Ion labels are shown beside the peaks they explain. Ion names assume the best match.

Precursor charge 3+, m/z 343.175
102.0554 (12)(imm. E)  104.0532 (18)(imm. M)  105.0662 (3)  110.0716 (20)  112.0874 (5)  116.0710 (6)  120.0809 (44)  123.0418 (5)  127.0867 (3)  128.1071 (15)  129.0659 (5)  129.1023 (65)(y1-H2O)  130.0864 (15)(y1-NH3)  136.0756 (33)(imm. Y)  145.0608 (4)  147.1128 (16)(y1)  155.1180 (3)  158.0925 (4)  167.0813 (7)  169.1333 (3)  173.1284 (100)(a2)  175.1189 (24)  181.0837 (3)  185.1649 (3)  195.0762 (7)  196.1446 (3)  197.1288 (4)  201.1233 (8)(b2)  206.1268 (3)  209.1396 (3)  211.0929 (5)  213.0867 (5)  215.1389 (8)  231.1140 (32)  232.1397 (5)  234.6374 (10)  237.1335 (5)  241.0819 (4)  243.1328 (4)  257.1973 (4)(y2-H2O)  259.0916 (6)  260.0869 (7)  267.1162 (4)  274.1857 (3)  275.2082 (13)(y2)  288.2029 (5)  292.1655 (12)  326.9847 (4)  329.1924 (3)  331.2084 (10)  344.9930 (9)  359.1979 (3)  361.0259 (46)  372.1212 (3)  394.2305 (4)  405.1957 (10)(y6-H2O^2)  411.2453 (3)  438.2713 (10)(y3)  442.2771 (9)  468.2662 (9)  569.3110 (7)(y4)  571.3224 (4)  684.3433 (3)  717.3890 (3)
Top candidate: SIEEMYKK
Probability correct: 0.85
Lower-ranked matches: none close
Calculated monoisotopic mass: 1026.5056 Da
Measured neutral mass: 1026.503 Da
Peptide ends: one end was not made by the enzyme
Order not fixed by the main ion series: S1-I2

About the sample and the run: Taxon: Arabidopsis thaliana. Peptides were produced with trypsin as the protease. Which instrument and fragmentation? Q Exactive Plus and HCD.